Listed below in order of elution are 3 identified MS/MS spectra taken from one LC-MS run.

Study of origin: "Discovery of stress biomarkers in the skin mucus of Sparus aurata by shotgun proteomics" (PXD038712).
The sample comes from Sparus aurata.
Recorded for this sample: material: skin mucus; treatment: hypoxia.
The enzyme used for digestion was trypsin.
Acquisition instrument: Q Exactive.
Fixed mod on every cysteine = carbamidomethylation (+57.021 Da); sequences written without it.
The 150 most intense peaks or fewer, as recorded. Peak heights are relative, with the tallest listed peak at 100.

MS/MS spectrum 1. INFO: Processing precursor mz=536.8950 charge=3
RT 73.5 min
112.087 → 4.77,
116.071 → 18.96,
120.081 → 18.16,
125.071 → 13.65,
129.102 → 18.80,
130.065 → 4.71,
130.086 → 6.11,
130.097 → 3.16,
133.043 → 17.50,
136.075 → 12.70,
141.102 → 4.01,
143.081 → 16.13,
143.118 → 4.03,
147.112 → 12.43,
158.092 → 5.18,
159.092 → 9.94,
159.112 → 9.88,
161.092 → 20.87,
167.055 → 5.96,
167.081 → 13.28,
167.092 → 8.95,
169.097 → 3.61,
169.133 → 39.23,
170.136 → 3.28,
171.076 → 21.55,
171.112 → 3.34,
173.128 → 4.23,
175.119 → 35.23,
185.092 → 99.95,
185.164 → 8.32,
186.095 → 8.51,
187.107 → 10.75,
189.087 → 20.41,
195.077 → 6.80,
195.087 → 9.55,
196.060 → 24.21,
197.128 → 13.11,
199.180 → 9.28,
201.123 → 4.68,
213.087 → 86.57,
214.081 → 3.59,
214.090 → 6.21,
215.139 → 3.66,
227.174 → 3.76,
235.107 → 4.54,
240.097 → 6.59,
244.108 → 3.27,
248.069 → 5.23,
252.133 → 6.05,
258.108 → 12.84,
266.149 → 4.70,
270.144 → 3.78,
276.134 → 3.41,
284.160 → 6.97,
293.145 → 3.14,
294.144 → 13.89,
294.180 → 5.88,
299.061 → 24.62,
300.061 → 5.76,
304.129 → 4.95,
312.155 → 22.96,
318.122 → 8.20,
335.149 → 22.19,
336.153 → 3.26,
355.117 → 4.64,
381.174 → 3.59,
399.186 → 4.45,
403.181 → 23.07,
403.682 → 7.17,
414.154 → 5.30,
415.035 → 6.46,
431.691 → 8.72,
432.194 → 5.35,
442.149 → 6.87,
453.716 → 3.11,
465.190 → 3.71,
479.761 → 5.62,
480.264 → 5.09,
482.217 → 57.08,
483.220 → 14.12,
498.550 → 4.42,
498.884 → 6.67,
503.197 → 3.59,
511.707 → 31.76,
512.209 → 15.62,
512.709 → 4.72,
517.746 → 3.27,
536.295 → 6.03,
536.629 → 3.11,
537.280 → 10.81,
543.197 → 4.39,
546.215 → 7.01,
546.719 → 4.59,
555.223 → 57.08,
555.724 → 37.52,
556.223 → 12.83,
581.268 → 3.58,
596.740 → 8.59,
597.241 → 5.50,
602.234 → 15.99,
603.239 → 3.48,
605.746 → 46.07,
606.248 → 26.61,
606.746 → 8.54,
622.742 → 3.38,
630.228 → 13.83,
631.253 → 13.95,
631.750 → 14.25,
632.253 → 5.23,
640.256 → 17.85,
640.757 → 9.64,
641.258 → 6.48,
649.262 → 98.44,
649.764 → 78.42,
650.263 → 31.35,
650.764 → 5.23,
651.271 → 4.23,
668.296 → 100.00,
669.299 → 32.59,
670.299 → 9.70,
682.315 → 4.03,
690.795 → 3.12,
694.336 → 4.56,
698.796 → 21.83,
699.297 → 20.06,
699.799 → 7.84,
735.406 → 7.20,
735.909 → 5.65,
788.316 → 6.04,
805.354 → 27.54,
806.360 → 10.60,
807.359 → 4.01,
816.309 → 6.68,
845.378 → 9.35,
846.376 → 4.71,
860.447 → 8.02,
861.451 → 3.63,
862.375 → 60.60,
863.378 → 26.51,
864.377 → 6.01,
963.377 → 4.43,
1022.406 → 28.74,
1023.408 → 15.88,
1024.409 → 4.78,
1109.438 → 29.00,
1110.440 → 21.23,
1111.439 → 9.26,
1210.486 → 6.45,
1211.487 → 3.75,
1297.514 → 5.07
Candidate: DPVSTSCGHWFCR
Confidence: almost certain, 99%
Fragment annotation: 112.087 imm(R-NH3); 120.081 imm(F); 133.043 imm(C(cam)); 158.092 y1-NH3; 159.092 imm(W); 159.112 internal VS-CO; 161.092 internal ST-CO; 167.092 internal GH-CO; 169.097 internal VS-H2O; 169.133 internal PV-CO; 170.136 internal PV-CO+i; 171.076 internal ST-H2O; 175.119 y1; 185.092 a2; 186.095 a2+i; 187.107 internal VS; 189.087 internal ST; 195.077 b2-H2O; 195.087 internal GH; 197.128 internal PV; 213.087 b2; 214.090 b2+i; 248.069 internal SC; 284.160 a3; 294.144 b3-H2O; 312.155 b3; 318.122 y2-NH3; 335.149 y2; 336.153 y2+i; 355.117 internal CGH; 381.174 b4-H2O; 399.186 b4; 403.181 y5(2+); 403.682 y5(2+)+i; 431.691 y6(2+); 432.194 y6(2+)+i; 442.149 internal SCGH; 465.190 y3-NH3; 482.217 y3; 483.220 y3+i; 498.550 y12(3+); 498.884 y12(3+)+i; 503.197 y7-NH3(2+); 511.707 y7(2+); 512.209 y7(2+)+i; 512.709 y7(2+)+2i; 546.215 y8-H2O(2+); 546.719 y8-H2O(2+)+i; 555.223 y8(2+); 555.724 y8(2+)+i; 556.223 y8(2+)+2i; 596.740 y9-H2O(2+); 597.241 y9-H2O(2+)+i; 605.746 y9(2+); 606.248 y9(2+)+i; 606.746 y9(2+)+2i; 640.256 y10-H2O(2+); 640.757 y10-H2O(2+)+i; 641.258 y10-H2O(2+)+2i; 649.262 y10(2+); 649.764 y10(2+)+i; 650.263 y10(2+)+2i; 650.764 y10(2+)+3i; 668.296 y4; 669.299 y4+i; 670.299 y4+2i; 698.796 y11(2+); 699.297 y11(2+)+i; 699.799 y11(2+)+2i; 805.354 y5; 806.360 y5+i; 807.359 y5+2i; 862.375 y6; 863.378 y6+i; 864.377 y6+2i; 1022.406 y7; 1023.408 y7+i; 1024.409 y7+2i; 1109.438 y8; 1110.440 y8+i; 1111.439 y8+2i; 1210.486 y9; 1211.487 y9+i; 1297.514 y10

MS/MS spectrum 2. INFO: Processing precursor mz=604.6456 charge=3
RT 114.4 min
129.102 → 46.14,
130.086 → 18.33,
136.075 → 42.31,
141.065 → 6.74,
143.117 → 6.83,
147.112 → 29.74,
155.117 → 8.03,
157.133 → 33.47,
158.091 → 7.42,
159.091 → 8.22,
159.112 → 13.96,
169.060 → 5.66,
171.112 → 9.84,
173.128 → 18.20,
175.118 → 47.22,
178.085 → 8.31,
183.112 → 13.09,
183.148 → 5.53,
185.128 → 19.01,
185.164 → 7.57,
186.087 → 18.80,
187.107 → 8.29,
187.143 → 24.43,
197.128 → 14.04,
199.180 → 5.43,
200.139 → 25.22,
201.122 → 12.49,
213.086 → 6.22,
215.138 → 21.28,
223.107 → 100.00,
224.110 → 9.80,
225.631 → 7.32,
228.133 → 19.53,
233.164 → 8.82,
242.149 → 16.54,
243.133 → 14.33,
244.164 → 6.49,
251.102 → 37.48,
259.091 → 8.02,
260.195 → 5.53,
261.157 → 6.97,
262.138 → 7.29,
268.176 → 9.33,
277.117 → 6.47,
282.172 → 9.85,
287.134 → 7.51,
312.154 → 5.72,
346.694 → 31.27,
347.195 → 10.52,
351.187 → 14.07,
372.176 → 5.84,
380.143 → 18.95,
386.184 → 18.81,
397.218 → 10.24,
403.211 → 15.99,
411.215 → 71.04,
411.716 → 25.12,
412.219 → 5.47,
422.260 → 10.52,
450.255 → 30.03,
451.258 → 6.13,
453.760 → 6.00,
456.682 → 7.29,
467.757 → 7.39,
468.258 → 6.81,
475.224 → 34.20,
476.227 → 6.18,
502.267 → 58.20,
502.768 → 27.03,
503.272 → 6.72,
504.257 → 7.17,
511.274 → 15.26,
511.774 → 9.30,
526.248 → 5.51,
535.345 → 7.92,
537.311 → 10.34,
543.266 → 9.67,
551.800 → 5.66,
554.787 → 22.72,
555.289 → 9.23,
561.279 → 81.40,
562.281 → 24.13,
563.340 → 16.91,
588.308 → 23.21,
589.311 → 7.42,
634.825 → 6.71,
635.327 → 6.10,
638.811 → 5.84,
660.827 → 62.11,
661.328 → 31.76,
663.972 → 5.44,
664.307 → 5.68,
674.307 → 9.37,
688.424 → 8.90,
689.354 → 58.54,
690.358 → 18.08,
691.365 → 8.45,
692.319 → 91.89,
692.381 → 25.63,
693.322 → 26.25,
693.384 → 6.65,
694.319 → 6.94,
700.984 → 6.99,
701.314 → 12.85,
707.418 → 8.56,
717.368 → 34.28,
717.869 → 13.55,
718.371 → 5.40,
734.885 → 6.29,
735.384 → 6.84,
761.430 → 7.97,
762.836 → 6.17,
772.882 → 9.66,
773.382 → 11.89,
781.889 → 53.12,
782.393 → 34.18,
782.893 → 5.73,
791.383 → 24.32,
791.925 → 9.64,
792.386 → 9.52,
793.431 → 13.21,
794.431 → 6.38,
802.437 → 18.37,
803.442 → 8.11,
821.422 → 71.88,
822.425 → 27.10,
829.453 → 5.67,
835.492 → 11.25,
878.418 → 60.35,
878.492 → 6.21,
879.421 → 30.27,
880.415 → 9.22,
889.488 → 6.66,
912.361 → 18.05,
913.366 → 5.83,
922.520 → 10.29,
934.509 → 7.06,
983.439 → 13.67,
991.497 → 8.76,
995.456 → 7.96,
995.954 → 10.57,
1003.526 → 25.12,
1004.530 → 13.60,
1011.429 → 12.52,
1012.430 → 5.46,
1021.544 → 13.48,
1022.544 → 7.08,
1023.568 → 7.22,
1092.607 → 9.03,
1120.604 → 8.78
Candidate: RGHVIEEISVMGTPMR
Confidence: almost certain, 99%
Fragment annotation: 158.091 y1-NH3; 175.118 y1; 225.631 b4(2+); 282.172 b5(2+); 346.694 b6(2+); 347.195 b6(2+)+i; 351.187 b3; 372.176 internal IEE; 386.184 y3-NH3; 403.211 y3; 411.215 b7(2+); 411.716 b7(2+)+i; 412.219 b7(2+)+2i; 422.260 a4; 450.255 b4; 451.258 b4+i; 467.757 b8(2+); 468.258 b8(2+)+i; 502.267 b9-H2O(2+); 502.768 b9-H2O(2+)+i; 503.272 b9-H2O(2+)+2i; 504.257 y4; 511.274 b9(2+); 511.774 b9(2+)+i; 535.345 a5; 543.266 y5-H2O; 551.800 b10-H2O(2+); 561.279 y5; 562.281 y5+i; 563.340 b5; 674.307 y6-H2O; 692.319 y6; 692.381 b6; 693.322 y6+i; 693.384 b6+i; 694.319 y6+2i; 773.382 y7-H2O; 791.383 y7; 792.386 y7+i; 793.431 a7; 794.431 a7+i; 821.422 b7; 822.425 b7+i; 878.418 y8; 879.421 y8+i; 934.509 b8; 991.497 y9; 1003.526 b9-H2O; 1004.530 b9-H2O+i; 1021.544 b9; 1022.544 b9+i; 1092.607 a10; 1120.604 b10

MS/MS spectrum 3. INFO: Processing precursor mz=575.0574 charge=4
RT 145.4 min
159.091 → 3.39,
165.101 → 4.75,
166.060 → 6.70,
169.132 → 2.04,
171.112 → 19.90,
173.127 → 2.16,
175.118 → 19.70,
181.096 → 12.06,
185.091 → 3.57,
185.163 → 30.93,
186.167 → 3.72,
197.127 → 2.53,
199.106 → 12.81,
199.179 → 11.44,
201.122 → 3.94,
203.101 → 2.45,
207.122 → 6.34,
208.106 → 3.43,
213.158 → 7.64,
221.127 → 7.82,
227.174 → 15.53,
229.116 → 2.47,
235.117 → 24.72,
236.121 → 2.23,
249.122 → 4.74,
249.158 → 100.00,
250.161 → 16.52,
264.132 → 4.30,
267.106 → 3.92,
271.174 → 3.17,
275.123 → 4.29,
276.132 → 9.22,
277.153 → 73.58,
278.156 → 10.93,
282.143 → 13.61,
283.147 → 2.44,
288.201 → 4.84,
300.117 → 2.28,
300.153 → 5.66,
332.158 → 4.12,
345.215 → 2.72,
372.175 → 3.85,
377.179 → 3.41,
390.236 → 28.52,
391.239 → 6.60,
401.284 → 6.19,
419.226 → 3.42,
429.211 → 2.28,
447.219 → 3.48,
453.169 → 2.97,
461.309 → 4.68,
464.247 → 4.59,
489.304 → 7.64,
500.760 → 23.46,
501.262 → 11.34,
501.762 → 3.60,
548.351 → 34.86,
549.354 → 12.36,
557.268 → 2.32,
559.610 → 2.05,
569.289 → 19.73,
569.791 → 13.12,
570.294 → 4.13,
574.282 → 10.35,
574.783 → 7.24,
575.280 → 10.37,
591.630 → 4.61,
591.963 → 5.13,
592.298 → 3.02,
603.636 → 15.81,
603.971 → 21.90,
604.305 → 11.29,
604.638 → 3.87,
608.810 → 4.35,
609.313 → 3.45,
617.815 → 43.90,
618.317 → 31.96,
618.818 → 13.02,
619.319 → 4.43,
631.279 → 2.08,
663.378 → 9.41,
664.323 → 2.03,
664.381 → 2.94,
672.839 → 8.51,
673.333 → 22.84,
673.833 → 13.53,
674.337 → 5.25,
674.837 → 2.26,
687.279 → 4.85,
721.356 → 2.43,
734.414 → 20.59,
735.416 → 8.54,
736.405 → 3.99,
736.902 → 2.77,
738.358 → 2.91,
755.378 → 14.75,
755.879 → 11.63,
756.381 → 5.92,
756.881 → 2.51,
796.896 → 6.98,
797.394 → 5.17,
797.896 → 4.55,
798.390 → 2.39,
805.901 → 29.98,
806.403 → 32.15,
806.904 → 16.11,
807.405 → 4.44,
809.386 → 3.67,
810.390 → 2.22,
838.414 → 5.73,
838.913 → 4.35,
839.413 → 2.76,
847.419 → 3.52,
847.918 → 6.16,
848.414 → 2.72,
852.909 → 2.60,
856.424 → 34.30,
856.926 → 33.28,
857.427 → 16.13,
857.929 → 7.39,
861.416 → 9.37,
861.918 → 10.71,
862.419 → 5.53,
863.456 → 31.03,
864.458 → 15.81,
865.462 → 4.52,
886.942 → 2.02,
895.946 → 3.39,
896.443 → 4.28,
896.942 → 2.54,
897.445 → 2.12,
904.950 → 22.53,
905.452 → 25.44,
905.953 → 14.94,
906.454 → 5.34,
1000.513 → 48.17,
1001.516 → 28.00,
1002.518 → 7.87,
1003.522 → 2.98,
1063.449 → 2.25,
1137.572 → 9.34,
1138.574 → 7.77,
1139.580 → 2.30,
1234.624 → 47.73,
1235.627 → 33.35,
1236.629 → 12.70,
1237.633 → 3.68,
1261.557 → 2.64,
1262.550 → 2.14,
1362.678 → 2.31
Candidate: YLLVPTTFQPHHEADFLIR
Confidence: almost certain, 99%
Fragment annotation: 169.132 internal VP-CO; 171.112 internal PT-CO; 175.118 y1; 181.096 internal PT-H2O; 185.091 internal TT-H2O; 185.163 internal LV-CO; 186.167 internal LV-CO+i; 197.127 internal VP; 199.106 internal PT; 199.179 internal LL-CO; 203.101 internal TT; 207.122 internal PH-CO; 213.158 internal LV; 221.127 internal TF-CO; 227.174 internal LL; 235.117 internal PH; 236.121 internal PH+i; 249.122 internal TF; 249.158 a2; 250.161 a2+i; 267.106 internal HE; 271.174 y2-NH3; 275.123 internal HH; 276.132 internal FQ; 277.153 b2; 278.156 b2+i; 282.143 internal PTT-H2O; 283.147 internal PTT-H2O+i; 288.201 y2; 300.153 internal PTT; 372.175 internal PHH; 377.179 internal TFQ; 390.236 b3; 391.239 b3+i; 401.284 y3; 447.219 internal PTTF; 453.169 internal HEAD; 461.309 a4; 489.304 b4; 500.760 y8(2+); 501.262 y8(2+)+i; 501.762 y8(2+)+2i; 548.351 y4; 549.354 y4+i; 569.289 y9(2+); 569.791 y9(2+)+i; 570.294 y9(2+)+2i; 575.280 internal PTTFQ; 603.636 y15(3+); 603.971 y15(3+)+i; 604.305 y15(3+)+2i; 604.638 y15(3+)+3i; 608.810 y10-H2O(2+); 609.313 y10-H2O(2+)+i; 617.815 y10(2+); 618.317 y10(2+)+i; 618.818 y10(2+)+2i; 619.319 y10(2+)+3i; 663.378 y5; 664.381 y5+i; 672.839 y11-H2O(2+); 673.333 y11-NH3(2+); 673.833 y11-NH3(2+)+i; 674.337 y11-NH3(2+)+2i; 674.837 y11-NH3(2+)+3i; 687.279 internal PHHEAD; 734.414 y6; 735.416 y6+i; 755.378 y12(2+); 755.879 y12(2+)+i; 756.381 y12(2+)+2i; 756.881 y12(2+)+3i; 796.896 y13-H2O(2+); 797.394 y13-H2O(2+)+i; 797.896 y13-H2O(2+)+2i; 798.390 y13-H2O(2+)+3i; 805.901 y13(2+); 806.403 y13(2+)+i; 806.904 y13(2+)+2i; 807.405 y13(2+)+3i; 847.419 y14-H2O(2+); 847.918 y14-NH3(2+); 848.414 y14-NH3(2+)+i; 856.424 y14(2+); 856.926 y14(2+)+i; 857.427 y14(2+)+2i; 857.929 y14(2+)+3i; 863.456 y7; 864.458 y7+i; 865.462 y7+2i; 895.946 y15-H2O(2+); 896.443 y15-NH3(2+); 896.942 y15-NH3(2+)+i; 897.445 y15-NH3(2+)+2i; 904.950 y15(2+); 905.452 y15(2+)+i; 905.953 y15(2+)+2i; 906.454 y15(2+)+3i; 1000.513 y8; 1001.516 y8+i; 1002.518 y8+2i; 1003.522 y8+3i; 1137.572 y9; 1138.574 y9+i; 1139.580 y9+2i; 1234.624 y10; 1235.627 y10+i; 1236.629 y10+2i; 1237.633 y10+3i; 1362.678 y11